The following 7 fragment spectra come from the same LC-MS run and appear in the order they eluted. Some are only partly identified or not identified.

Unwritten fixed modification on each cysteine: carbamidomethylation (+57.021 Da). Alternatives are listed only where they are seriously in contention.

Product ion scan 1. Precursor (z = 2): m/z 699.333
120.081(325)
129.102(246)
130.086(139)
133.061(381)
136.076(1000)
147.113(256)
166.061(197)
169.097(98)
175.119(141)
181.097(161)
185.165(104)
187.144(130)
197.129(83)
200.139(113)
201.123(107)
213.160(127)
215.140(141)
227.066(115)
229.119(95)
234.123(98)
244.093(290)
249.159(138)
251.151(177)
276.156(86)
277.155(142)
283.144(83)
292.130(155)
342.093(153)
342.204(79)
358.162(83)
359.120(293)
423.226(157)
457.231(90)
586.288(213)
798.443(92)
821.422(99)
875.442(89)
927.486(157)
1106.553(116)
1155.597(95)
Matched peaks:
ion	m/z
y1-H2O	129.102
y1-NH3	130.086
y1	147.113
y2	276.156
b8	875.442
Top candidate: KKTDDLSSCSEK [likely, 80%]

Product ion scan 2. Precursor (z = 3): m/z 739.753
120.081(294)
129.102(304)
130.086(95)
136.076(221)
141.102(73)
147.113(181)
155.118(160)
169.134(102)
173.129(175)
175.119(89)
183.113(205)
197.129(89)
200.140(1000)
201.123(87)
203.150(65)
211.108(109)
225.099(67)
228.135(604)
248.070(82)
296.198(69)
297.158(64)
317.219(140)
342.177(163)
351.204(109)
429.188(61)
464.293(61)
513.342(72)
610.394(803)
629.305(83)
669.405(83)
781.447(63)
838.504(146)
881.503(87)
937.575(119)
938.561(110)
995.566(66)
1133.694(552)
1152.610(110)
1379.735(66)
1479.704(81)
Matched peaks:
ion	m/z
immonium F	120.081
y1-H2O	129.102
y1-NH3	130.086
y1	147.113
internal-PV-CO	169.134
internal-LS-CO	173.129
internal-LS-H2O	183.113
internal-PV	197.129
a2	200.140
internal-LS	201.123
b2-NH3	211.108
internal-SH	225.099
b2	228.135
internal-PVV	296.198
y3	317.219
b3	342.177
internal-PPVG	351.204
internal-GFSH	429.188
y5	513.342
y6	610.394
y15++	781.447
y8	838.504
y17++	881.503
y9	937.575
y11	1133.694
Top candidate: NLNLSLGFSHPVVVEPPVGIK via the M+1 peak [near certain, 99%]
Residues whose order the peaks leave open: N1-L2, S5-L6, G7-H10, P11-V12, V14-E15, P17-V18, G19-I20

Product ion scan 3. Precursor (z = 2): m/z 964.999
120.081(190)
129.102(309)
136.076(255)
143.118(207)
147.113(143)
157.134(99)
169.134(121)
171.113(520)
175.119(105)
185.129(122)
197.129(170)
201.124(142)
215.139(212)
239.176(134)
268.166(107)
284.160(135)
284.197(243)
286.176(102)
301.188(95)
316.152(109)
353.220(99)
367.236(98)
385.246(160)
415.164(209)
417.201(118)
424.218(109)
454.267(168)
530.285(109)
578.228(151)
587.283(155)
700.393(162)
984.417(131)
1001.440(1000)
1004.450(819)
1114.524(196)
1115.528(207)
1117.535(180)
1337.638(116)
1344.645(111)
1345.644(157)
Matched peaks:
ion	m/z
y1-H2O	129.102
immonium Y	136.076
a2	143.118
y1	147.113
internal-AL-CO	157.134
b2	171.113
internal-AL	185.129
internal-LT-H2O	197.129
internal-SL	201.124
internal-LT	215.139
internal-IPG	268.166
b3	284.197
internal-ALT	286.176
internal-SLD	316.152
b4-H2O	367.236
b4	385.246
internal-PGME	415.164
internal-TSLD	417.201
y3	424.218
b5-H2O	454.267
internal-PGMEY	578.228
y4	587.283
b7	700.393
y8-NH3	984.417
y8	1001.440
y9	1114.524
y9 13C	1115.528
Top candidate: VALTSLDIIPGMEYNYK via the M+2 peak [near certain, 99%]
Residues whose order the peaks leave open: V1-A2, S5-D7, P10-E13, N15-Y16

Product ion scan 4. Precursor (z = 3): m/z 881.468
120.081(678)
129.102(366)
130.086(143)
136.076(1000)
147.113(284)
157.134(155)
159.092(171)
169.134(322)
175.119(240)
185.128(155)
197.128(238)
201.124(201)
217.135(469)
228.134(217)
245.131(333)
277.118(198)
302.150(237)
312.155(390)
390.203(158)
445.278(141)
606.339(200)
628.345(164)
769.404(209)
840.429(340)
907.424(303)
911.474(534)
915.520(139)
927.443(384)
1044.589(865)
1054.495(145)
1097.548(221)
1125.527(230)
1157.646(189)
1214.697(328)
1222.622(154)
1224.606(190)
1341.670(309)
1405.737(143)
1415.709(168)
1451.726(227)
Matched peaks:
ion	m/z
y1-H2O	129.102
y1-NH3	130.086
immonium Y	136.076
y1	147.113
y2-NH3	201.124
internal-PVD	312.155
y4	445.278
b6	606.339
b7	769.404
b8	840.429
b9	911.474
y8	915.520
y10	1157.646
b12	1222.622
Top candidate: HQGIVAYAAPVDYVELEDILNLAK via the M+1 peak [very likely, 90%]
Residues whose order the peaks leave open: H1-A6, P10-D12, Y13-V14, E15-L16, E17-L20, N21-A23

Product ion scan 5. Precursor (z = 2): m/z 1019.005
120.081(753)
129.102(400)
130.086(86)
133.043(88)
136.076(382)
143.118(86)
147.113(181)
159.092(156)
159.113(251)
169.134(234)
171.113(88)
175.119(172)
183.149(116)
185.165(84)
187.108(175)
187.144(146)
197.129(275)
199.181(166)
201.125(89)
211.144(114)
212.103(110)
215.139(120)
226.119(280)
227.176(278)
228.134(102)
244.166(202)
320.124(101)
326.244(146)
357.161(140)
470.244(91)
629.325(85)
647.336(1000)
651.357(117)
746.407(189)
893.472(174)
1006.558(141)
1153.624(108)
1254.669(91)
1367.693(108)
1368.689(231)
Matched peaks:
ion	m/z
immonium F	120.081
y1-H2O	129.102
y1-NH3	130.086
y1	147.113
a2	159.113
internal-VP-CO	169.134
b2	187.108
internal-VP	197.129
internal-PN	212.103
internal-FDG	320.124
y6-H2O	629.325
y6	647.336
y7	746.407
y8	893.472
y9	1006.558
y10	1153.624
y11	1254.669
Top candidate: SVFDGFETFLFVPNTTSK via the M+1 peak [very likely, 90%]
Residues whose order the peaks leave open: S1-V2, F3-E7, P13-S17

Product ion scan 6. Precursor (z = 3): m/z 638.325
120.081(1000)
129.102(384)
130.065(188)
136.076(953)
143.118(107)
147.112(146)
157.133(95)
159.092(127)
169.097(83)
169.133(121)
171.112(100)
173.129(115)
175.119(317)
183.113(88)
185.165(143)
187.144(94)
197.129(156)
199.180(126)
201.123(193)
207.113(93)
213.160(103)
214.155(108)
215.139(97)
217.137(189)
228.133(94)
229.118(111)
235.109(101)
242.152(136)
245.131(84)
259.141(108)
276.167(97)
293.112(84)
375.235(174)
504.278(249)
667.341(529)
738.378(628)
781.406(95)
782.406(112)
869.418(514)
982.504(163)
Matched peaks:
ion	m/z
immonium Y	136.076
internal-IS-CO	173.129
y1	175.119
internal-IS-H2O	183.113
internal-IS	201.123
internal-AY-CO	207.113
a2	214.155
internal-ML-CO	217.137
internal-LD	229.118
internal-AY	235.109
b2	242.152
internal-ML	245.131
y2-NH3	259.141
y2	276.167
internal-YE	293.112
y3	375.235
y4	504.278
y5	667.341
y6	738.378
b7-H2O	781.406
b7-H2O 13C	782.406
y7	869.418
y8	982.504
Top candidate: QLLDEISMLMAYEVTR via the M+1 peak [near certain, 99%]
Residues whose order the peaks leave open: Q1-L2, L3-M8

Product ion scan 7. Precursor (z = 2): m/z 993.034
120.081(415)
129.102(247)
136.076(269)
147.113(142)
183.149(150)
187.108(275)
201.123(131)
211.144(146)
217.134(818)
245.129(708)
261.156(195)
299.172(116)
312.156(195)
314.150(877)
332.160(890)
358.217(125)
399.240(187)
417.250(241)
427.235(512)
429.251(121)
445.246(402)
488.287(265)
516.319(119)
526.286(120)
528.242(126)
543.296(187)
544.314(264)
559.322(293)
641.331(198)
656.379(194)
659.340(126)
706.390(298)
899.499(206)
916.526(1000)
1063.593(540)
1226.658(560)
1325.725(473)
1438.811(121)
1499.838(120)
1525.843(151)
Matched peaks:
ion	m/z
immonium F	120.081
y1-H2O	129.102
immonium Y	136.076
y1	147.113
internal-PL-CO	183.149
a2	187.108
internal-SI	201.123
internal-PL	211.144
internal-PF-CO	217.134
internal-PF	245.129
y2	261.156
internal-ANL	299.172
b3	312.156
internal-PFS-H2O	314.150
internal-PFS	332.160
internal-PLFA	429.251
internal-PFSI	445.246
y4	488.287
b5-H2O	528.242
internal-PLFAN	543.296
internal-PFSIV	544.314
y5	559.322
b6-H2O	641.331
internal-PLFANL	656.379
b6	659.340
y6	706.390
y8-NH3	899.499
y8	916.526
y9	1063.593
y10	1226.658
y11	1325.725
y12	1438.811
y13	1525.843
Top candidate: DVPFSIVYFPLFANLNK via the M+1 peak [near certain, 99%]
Residues whose order the peaks leave open: D1-P3, P10-L11, N14-L15

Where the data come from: The enzyme used for digestion was trypsin. Fragment spectra were generated by HCD and measured on Q Exactive HF.